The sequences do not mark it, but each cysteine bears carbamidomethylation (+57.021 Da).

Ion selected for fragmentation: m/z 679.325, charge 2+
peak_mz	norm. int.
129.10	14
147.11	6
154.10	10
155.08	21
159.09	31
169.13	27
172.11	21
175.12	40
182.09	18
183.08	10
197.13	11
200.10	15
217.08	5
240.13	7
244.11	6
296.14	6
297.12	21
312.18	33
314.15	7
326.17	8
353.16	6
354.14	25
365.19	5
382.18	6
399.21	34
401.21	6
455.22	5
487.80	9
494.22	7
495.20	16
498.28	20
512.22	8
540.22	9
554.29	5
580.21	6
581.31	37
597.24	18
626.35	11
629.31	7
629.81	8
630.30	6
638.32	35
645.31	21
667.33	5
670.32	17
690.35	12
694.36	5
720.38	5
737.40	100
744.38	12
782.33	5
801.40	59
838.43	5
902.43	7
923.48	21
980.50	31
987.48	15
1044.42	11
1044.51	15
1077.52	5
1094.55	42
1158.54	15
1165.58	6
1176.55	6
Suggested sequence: QANGWGVM[Oxidation]VSHR
Reliability: firm
Modifications: oxidation on M8; Elemental formula: C57H88N20O17S; Explained intensity: 70%; Bonds covered: 10 of 11; Organism: Homo sapiens; Precursor neutral mass: 1356.635 Da; Order not fixed by the main ion series: Q1-A2
Ions assigned:
- 175.12: y1
- 312.18: y2
- 399.21: y3
- 498.28: y4
- 645.31: y5
- 744.38: y6
- 801.40: y7
- 401.21: y7(2+)
- 987.48: y8
- 1044.51: y9
- 1158.54: y10
- 200.10: b2
- 314.15: b3
- 382.18: y3-NH3
- 581.31: y5-CH4SO
- 737.40: y7-CH4SO
- 923.48: y8-CH4SO
- 980.50: y9-CH4SO
- 1094.55: y10-CH4SO
- 1165.58: y11-CH4SO
- 182.09: b2-H2O
- 183.08: b2-NH3
- 296.14: b3-H2O
- 297.12: b3-NH3
- 353.16: b4-H2O
- 354.14: b4-NH3
- 540.22: b5-NH3
- 597.24: b6-NH3
- 172.11: a2
- 670.32: p-H2O(2+)
- 244.11: int(GW)
- 159.09: imm W

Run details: Material from Homo sapiens was analysed. Experimental condition: clinical group: histologically normal; time: fetal; material: heart; extract: basic reversed-phase peptide fractionation; method: basic reversed-phase fractionation, LTQ Orbitrap Elite; fraction: 05. The fragments were produced by HCD.